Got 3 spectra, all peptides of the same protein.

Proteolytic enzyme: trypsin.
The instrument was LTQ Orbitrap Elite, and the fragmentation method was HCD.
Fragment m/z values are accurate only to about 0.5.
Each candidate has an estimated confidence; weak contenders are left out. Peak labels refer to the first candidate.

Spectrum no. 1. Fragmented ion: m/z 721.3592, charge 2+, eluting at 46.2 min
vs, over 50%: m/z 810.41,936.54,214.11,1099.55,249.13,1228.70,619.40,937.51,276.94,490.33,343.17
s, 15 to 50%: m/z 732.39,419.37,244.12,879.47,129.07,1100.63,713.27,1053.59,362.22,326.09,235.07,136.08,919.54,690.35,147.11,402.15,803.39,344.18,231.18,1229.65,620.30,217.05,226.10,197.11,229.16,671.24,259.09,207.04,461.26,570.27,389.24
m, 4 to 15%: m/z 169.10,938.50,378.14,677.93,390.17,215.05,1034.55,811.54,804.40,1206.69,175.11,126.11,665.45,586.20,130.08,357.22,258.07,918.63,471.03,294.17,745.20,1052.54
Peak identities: y1 +R at 175.11, y3 +PF at 419.37, y4 +A at 490.33, y5 +E at 619.40, y6 +I at 732.39, y7 +F at 879.47, y8 +G at 936.54, y9 +Y at 1099.55, y10 +E at 1228.70, b2 +VN at 214.11, b3 +E at 343.17, y8-NH3 at 919.54, b2-NH3 at 197.11, b3-NH3 at 326.09, imm(Y) at 136.08, y5 iso1 at 620.30, y8 iso1 at 937.51, y9 iso1 at 1100.63, y10 iso1 at 1229.65
Suggested sequence: VNEYGFIEAPFR - 99%

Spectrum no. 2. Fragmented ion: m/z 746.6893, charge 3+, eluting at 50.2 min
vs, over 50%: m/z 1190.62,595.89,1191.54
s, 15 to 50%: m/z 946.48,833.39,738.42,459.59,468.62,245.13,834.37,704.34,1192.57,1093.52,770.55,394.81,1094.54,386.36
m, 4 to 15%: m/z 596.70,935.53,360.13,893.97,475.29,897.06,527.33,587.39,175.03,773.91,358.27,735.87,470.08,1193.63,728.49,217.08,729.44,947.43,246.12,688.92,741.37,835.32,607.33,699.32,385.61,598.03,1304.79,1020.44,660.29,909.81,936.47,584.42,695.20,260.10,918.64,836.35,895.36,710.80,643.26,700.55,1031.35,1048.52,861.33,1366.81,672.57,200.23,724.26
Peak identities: y1 +R at 175.03, y3 +AN at 360.13, y4 +D at 475.29, y6 +ND at 704.34, y7 +E at 833.39, y8 +L at 946.48, y9 +F at 1093.52, y10 +P at 1190.62, y10++ at 595.89, y16++ at 897.06, b2 +QM at 260.10, b9 at 935.53, b10 +I at 1048.52, b5-H2O at 527.33, b7-H2O at 699.32, y7 iso1 at 834.37, b9 iso1 at 936.47, y8 iso1 at 947.43, y9 iso1 at 1094.54, y10 iso1 at 1191.54
Suggested sequence: QMVSVATAM(+15.99)IPFLENDDANR - 99%

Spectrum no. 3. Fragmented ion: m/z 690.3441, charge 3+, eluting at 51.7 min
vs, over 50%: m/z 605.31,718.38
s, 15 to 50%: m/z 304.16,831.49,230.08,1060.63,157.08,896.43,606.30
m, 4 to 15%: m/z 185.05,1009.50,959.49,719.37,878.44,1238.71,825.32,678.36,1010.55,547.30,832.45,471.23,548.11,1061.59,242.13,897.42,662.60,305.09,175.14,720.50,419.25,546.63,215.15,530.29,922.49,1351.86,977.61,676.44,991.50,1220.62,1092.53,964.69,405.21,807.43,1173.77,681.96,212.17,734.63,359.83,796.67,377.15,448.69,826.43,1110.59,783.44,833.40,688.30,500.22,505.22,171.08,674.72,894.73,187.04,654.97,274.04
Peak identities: y1 +R at 175.14, y2 +E at 304.16, y3 +D at 419.25, y5 +GE at 605.31, y6 +L at 718.38, y6++ at 359.83, y7 +L at 831.49, y8 +Q at 959.49, y9 +T at 1060.63, y10 +I at 1173.77, b2 +AL at 185.05, b3 +G at 242.13, b4 +Y at 405.21, b7 +GTD at 678.36, b8 +F at 825.32, b9 +A at 896.43, b9++ at 448.69, b10 +I at 1009.50, b10++ at 505.22, b11 +T at 1110.59, b12 +Q at 1238.71, b13++ +L at 676.44, y4-H2O at 530.29, b8-H2O at 807.43, b9-H2O at 878.44, b10-H2O at 991.50, b11-H2O at 1092.53, b12-H2O at 1220.62, y1-H2O or a2 at 157.08, y5 iso1 at 606.30, y6 iso1 at 719.37, b8 iso1 at 826.43, y7 iso1 at 832.45, b9 iso1 at 897.42, b10 iso1 at 1010.55, y9 iso1 at 1061.59
Suggested sequence: ALGYGTDFAITQLLGEDER - 99%

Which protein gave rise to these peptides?
DNA-directed RNA polymerase subunit beta (rpoB, B8I5N2, Ruminiclostridium cellulolyticum).

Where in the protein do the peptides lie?
ALGYGTDFAITQLLGEDER (197-215), VNEYGFIEAPFR (556-567), QMVSVATAMIPFLENDDANR (636-655).

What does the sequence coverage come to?
51 of 1246 residues (4%).